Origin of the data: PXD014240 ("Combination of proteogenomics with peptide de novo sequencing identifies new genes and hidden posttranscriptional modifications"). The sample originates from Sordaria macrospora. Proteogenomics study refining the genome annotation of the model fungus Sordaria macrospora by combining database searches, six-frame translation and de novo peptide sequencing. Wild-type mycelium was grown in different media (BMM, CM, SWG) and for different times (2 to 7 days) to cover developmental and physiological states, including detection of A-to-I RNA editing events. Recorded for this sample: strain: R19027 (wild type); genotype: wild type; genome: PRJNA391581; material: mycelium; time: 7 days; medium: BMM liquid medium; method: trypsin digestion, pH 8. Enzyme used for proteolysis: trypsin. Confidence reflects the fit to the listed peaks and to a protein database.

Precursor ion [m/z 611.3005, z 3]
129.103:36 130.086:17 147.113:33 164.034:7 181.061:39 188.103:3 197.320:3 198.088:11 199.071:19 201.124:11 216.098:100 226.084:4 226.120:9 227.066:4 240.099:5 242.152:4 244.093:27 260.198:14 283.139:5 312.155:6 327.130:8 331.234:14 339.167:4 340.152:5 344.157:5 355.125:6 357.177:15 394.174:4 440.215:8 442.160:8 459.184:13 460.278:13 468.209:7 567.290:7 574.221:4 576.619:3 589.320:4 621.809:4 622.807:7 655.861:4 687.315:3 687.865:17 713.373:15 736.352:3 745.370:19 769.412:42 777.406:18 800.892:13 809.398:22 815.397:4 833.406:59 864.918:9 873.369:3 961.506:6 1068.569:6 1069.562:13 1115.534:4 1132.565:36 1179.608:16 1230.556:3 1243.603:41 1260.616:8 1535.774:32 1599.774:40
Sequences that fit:
  SQQDIQGNKPM(ox)EEALK (99%)
Molecular formula: C75H126N22O29S
Mass error: +0.8 ppm
Matched intensity: 64%
Cleavages seen: 13 of 15
Protein's organism: Sordaria macrospora
Peaks accounted for:
  129.103 y1-H2O
  130.086 y1-NH3
  147.113 y1
  188.103 a2
  198.088 b2-H2O
  199.071 b2-NH3
  216.098 b2
  242.152 int. IQ
  244.093 int. QD
  260.198 y2
  327.130 b3-NH3
  331.234 y3
  344.157 b3
  357.177 int. QDI
  442.160 b4-NH3
  459.184 b4
  460.278 y4
  574.221 int. PM(ox)EEA
  589.320 y5
  621.809 y11-H2O++
  736.352 y6
  769.412 y7-CH4SO
  815.397 y7-H2O
  833.406 y7
  961.506 y8
  1068.569 y10-CH4SO
  1115.534 y10-NH3
  1132.565 y10
  1243.603 y11-NH3
  1260.616 y11
  1599.774 y14-NH3